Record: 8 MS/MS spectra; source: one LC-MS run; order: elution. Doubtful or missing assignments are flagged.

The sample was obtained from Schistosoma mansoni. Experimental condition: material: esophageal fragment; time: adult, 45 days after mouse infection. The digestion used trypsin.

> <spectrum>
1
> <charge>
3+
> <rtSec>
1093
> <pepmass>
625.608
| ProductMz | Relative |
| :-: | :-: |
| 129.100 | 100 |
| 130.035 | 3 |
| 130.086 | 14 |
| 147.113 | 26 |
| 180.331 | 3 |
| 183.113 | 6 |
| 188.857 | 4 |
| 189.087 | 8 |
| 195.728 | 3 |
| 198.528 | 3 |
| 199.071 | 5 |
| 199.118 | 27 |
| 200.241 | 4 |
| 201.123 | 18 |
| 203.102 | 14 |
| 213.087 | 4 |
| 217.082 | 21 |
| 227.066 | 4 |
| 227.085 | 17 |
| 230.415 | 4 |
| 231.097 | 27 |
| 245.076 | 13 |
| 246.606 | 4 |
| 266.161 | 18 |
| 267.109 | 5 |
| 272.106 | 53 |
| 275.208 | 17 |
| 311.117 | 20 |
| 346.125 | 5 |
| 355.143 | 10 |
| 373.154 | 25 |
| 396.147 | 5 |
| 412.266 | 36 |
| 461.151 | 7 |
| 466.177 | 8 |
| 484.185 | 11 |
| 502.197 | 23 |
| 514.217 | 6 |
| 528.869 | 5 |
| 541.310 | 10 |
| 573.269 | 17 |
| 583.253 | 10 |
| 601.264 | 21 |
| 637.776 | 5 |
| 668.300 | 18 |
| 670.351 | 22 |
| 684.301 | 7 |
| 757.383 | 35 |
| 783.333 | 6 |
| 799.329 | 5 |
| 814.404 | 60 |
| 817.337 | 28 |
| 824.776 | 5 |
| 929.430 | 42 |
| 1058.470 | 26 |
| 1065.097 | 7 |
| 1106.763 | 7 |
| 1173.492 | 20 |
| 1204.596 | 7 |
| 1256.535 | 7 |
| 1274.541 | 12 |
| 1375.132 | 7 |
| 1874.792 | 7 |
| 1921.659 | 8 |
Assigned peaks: 130.086 y1-NH3; 147.113 y1; 183.113 int VT-H2O; 189.087 int TD-CO; 199.071 int TD-H2O; 201.123 int VT; 203.102 int TE-CO; 213.087 int TE-H2O; 217.082 int TD; 227.066 int DE-H2O; 231.097 int TE; 245.076 int DE; 266.161 int HK; 267.109 int EH; 272.106 b2; 275.208 y2; 346.125 int TDE; 355.143 b3-H2O; 373.154 b3; 412.266 y3; 461.151 int TDED; 484.185 b4-H2O; 502.197 b4; 541.310 y4; 573.269 a5; 583.253 b5-H2O; 601.264 b5; 637.776 y11 2+; 670.351 y5; 684.301 b6-H2O; 757.383 y6; 799.329 b7-H2O; 814.404 y7; 817.337 b7; 929.430 y8; 1058.470 y9; 1173.492 y10; 1256.535 y11-H2O; 1274.541 y11; 1874.792 prec
Top hit: C[Pyro-carbamidomethyl]KTEVTDEDGSEEHKK, probability 0.75; something unlisted, probability 0.25

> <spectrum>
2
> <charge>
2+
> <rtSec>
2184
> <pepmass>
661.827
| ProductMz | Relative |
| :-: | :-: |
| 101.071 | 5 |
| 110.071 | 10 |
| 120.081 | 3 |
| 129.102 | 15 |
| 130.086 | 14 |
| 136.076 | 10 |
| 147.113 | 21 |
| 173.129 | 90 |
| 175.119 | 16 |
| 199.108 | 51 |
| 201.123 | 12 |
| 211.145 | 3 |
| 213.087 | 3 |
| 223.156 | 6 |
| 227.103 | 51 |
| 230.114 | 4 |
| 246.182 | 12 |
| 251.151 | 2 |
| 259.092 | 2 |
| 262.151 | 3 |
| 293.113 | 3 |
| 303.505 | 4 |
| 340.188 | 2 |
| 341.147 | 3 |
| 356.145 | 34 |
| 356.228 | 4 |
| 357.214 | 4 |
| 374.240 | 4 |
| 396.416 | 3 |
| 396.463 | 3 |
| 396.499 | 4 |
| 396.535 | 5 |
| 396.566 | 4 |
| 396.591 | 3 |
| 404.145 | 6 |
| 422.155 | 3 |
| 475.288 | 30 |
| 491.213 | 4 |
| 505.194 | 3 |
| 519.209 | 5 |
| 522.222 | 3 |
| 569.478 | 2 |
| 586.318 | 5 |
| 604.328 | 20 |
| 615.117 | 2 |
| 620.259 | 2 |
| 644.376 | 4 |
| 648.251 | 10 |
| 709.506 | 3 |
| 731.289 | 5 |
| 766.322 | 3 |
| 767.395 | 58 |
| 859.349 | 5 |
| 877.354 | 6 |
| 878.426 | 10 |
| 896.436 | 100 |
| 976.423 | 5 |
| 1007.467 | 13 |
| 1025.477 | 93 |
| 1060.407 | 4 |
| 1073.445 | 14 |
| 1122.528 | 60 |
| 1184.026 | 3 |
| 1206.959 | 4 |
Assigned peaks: 101.071 imm(Q); 129.102 y1-H2O; 130.086 y1-NH3; 136.076 imm(Y); 147.113 y1; 173.129 a2; 199.108 int PE-CO; 201.123 b2; 211.145 int LP; 227.103 int PE; 230.114 int TQ; 246.182 y2; 259.092 int EE; 293.113 int EY; 340.188 int LPE; 356.145 int PEE; 356.228 y3-H2O; 357.214 y3-NH3; 374.240 y3; 404.145 int EEY-H2O; 422.155 int EEY; 475.288 y4; 519.209 int PEEY; 522.222 int YETQ; 586.318 y5-H2O; 604.328 y5; 648.251 int PEEYE; 767.395 y6; 878.426 y7-H2O; 896.436 y7; 1007.467 y8-H2O; 1025.477 y8; 1122.528 y9
Top hit: SLPEEYETQVK, probability 0.99
Bonds covered: 9 of 10

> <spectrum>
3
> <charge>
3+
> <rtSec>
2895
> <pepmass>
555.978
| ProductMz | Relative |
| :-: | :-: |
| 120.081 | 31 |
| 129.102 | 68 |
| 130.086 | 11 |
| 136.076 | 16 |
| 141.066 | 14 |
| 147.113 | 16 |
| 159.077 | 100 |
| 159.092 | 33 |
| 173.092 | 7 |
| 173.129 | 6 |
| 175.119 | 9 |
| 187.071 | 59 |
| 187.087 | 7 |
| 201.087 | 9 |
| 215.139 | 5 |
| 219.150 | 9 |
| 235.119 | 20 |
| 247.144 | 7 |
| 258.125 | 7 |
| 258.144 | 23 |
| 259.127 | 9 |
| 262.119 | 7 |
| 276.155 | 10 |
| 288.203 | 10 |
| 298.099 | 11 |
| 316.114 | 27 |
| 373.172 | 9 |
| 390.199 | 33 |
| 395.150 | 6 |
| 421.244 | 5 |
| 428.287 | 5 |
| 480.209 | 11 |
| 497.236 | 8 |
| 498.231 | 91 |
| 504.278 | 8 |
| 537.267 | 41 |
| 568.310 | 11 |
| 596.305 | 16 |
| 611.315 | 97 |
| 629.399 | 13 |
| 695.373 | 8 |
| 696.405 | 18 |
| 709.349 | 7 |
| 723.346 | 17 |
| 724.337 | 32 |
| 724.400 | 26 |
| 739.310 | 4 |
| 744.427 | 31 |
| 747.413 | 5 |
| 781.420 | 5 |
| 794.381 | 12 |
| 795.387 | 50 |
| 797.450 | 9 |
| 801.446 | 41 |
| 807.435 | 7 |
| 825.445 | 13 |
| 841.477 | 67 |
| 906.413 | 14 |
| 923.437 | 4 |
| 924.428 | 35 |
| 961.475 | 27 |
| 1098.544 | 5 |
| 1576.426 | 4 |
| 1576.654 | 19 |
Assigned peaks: 129.102 y1-H2O; 130.086 y1-NH3; 147.113 y1; 173.129 y3 2+; 421.244 y8 2+; 497.236 int PN[Deamidated]GLN; 498.231 b4; 596.305 int PN[Deamidated]GLNV; 611.315 b5; 629.399 y6; 696.405 a6; 724.400 b6; 744.427 y7; 797.450 a7; 807.435 b7-H2O; 825.445 b7; 841.477 y8
Top hit: REPDIITPN[Deamidated]GLNVVK, probability 0.98
Bonds covered: 8 of 14

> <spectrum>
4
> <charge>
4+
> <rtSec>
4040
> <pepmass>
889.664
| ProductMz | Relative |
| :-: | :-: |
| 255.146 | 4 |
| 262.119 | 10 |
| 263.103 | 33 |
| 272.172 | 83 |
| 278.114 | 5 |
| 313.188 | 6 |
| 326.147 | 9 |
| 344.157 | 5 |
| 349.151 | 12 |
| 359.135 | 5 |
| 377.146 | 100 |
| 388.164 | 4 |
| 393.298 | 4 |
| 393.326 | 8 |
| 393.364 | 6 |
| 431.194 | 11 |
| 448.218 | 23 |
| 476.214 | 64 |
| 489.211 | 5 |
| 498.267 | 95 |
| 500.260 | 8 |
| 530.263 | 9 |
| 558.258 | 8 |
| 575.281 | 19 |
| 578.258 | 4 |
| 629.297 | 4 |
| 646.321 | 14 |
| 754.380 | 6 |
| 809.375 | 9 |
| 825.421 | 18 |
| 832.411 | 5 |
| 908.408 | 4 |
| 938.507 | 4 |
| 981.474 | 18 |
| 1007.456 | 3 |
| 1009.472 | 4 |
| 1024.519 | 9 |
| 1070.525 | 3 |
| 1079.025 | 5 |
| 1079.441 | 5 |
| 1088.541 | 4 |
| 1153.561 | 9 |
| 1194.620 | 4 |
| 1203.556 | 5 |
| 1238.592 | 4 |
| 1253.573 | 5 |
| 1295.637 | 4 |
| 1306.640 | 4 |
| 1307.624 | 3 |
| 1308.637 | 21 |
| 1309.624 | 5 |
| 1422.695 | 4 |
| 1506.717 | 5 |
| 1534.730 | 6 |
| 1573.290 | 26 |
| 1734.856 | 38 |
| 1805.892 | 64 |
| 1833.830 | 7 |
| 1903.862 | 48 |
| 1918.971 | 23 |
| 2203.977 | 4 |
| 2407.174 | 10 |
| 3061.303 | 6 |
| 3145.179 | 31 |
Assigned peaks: 255.146 y2-NH3; 262.119 int FN; 263.103 b2; 272.172 y2; 278.114 int YN; 313.188 int NVV; 326.147 int NQT-H2O; 344.157 int NQT; 349.151 a3; 359.135 b3-H2O; 377.146 b3; 388.164 int MQQ; 448.218 a4; 476.214 b4; 489.211 int QTMQ; 498.267 y4; 558.258 b5-NH3; 575.281 b5; 629.297 b6-NH3; 646.321 b6; 832.411 y15-H3PO4 2+; 908.408 y16-NH3 2+; 981.474 y9-H3PO4; 1079.441 y9; 1153.561 y21-H3PO4 2+; 1306.640 y12-H3PO4; 1734.856 y16-H3PO4; 1805.892 y17-H3PO4; 1903.862 y17; 1918.971 y18-H3PO4; 2407.174 y22-H3PO4
Top hit: DFNVVAYNQTMQQIAASNRPIDVNSNS[Phospho]PEPR, probability 0.85; DFNVVAYNQTMQQIAASNRPIDVNS[Phospho]NSPEPR, probability 0.10
Bonds covered: 9 of 30

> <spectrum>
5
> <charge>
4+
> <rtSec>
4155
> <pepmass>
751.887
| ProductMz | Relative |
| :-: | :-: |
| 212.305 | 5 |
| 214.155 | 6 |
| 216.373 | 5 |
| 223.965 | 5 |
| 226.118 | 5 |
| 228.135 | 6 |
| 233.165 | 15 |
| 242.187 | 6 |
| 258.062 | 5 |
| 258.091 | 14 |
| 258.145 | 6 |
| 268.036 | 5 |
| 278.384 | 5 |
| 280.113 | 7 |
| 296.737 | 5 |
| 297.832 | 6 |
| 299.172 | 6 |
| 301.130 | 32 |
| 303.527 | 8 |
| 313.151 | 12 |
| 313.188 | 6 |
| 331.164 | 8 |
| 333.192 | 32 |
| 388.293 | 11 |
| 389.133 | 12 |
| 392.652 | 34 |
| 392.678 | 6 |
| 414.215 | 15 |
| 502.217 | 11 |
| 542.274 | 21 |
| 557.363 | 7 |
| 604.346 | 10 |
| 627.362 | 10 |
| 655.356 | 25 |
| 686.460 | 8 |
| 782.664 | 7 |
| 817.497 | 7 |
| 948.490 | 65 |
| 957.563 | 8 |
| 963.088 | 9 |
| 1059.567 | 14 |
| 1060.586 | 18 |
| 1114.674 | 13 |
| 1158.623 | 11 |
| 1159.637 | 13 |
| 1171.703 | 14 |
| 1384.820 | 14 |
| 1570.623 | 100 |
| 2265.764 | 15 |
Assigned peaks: 228.135 int LGG; 299.172 int LNA; 301.130 b2; 388.293 y3; 389.133 int PC[Carbamidomethyl]M; 414.215 b3; 502.217 int PC[Carbamidomethyl]ML; 542.274 b4; 627.362 a5; 655.356 b5; 686.460 y6; 1114.674 y10; 1171.703 y11; 1384.820 y14
Top hit: YHIQIC[Carbamidomethyl]TTTPC[Carbamidomethyl]MLGGVGSEVILNALKK isolated at M+1, probability 0.90
Bonds covered: 9 of 26

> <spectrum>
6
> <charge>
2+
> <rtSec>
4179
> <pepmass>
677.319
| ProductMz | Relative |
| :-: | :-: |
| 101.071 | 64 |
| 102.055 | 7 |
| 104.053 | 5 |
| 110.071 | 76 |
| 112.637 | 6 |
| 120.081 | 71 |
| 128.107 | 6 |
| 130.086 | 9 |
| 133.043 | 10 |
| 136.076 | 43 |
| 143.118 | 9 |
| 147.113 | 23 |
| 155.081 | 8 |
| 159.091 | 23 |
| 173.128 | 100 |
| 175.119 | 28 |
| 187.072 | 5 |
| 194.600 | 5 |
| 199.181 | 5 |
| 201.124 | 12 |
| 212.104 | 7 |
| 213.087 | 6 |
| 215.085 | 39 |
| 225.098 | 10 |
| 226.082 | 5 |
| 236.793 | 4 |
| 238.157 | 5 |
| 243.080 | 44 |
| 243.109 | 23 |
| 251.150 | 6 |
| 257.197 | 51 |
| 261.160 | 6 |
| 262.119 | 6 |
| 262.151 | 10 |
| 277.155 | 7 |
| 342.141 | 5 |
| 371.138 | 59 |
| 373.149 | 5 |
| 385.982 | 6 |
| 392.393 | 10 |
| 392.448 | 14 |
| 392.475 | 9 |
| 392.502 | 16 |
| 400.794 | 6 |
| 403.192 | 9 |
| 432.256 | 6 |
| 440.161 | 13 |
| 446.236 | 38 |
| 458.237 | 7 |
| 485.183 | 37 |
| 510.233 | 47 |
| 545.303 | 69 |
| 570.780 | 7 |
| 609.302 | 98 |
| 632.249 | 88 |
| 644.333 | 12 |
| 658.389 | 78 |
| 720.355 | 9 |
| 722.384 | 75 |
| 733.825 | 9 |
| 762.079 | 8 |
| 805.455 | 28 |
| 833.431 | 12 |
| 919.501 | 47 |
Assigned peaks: 101.071 imm(Q); 104.053 imm(M); 120.081 imm(F); 175.119 y1; 215.085 a2; 243.080 b2; 262.151 y2; 371.138 b3; 446.236 y4-CH4SO; 485.183 b4; 510.233 y4; 545.303 y5-CH4SO; 609.302 y5; 632.249 b5; 658.389 y6-CH4SO; 722.384 y6; 805.455 y7-CH4SO; 919.501 y8-CH4SO
Top hit: C[Pyro-carbamidomethyl]VQNFLVTM[Oxidation]SR, probability 0.75; something unlisted, probability 0.25

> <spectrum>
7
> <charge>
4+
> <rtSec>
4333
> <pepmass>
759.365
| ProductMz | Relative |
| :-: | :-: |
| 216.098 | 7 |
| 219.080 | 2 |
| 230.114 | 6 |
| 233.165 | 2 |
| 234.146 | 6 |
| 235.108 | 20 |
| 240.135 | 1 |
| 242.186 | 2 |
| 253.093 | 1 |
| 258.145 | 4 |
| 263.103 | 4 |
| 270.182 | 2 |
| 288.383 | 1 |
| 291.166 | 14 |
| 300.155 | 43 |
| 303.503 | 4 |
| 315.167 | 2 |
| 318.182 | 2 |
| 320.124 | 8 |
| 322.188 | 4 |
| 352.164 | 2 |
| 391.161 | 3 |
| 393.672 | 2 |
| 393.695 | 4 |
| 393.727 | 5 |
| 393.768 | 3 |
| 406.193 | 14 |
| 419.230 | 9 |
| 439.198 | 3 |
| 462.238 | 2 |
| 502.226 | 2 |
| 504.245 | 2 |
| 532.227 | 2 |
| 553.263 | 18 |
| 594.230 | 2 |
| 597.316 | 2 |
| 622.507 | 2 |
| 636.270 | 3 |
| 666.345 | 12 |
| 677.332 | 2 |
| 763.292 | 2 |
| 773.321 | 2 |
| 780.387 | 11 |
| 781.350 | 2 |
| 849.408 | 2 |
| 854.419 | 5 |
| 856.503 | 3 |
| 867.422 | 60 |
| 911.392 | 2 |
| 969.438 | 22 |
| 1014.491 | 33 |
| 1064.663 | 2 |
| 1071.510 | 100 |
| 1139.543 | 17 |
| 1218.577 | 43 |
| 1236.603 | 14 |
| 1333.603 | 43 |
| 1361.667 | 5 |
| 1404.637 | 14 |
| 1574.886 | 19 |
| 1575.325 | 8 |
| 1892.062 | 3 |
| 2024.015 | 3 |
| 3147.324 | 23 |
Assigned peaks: no ion series assigned
Top hit: unknown

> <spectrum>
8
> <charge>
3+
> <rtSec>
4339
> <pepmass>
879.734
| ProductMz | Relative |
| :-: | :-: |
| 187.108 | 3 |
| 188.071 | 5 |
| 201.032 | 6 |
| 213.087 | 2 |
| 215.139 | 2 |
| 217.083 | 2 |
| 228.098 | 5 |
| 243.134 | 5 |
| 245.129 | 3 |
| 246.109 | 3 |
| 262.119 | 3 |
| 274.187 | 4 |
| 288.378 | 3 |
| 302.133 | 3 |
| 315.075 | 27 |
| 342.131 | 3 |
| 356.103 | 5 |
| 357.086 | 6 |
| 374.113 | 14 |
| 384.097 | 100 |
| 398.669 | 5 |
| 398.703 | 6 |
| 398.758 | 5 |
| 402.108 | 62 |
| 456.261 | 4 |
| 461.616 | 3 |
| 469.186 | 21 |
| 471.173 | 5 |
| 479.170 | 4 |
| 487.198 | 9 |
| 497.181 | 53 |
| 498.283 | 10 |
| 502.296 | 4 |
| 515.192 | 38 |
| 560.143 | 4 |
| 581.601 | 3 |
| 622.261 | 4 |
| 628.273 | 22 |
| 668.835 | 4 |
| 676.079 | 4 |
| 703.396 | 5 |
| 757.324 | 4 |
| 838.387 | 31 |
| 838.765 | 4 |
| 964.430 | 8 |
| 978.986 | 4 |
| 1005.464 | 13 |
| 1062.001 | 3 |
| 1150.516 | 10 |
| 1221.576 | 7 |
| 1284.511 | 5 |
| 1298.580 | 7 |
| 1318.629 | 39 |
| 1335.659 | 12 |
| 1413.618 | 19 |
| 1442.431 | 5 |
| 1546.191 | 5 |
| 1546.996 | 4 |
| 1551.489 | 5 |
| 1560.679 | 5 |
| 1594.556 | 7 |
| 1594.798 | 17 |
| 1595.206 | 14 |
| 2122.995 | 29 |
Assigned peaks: 201.032 b2; 215.139 int LE-CO; 243.134 int LE; 245.129 int PF; 315.075 b3; 374.113 a4; 384.097 b4-H2O; 402.108 b4; 487.198 a5; 497.181 b5-H2O; 498.283 int PPFR; 515.192 b5; 628.273 b6; 757.324 b7; 838.387 y7; 1005.464 y16 2+; 1062.001 y17 2+; 1221.576 y10-NH3; 1284.511 b11-H2O; 1318.629 y11-NH3; 1335.659 y11; 2122.995 y17
Top hit: C[Pyro-carbamidomethyl]GNSILEEETWPPFRPVGYC[Carbamidomethyl]SR, probability 0.40; something unlisted, probability 0.60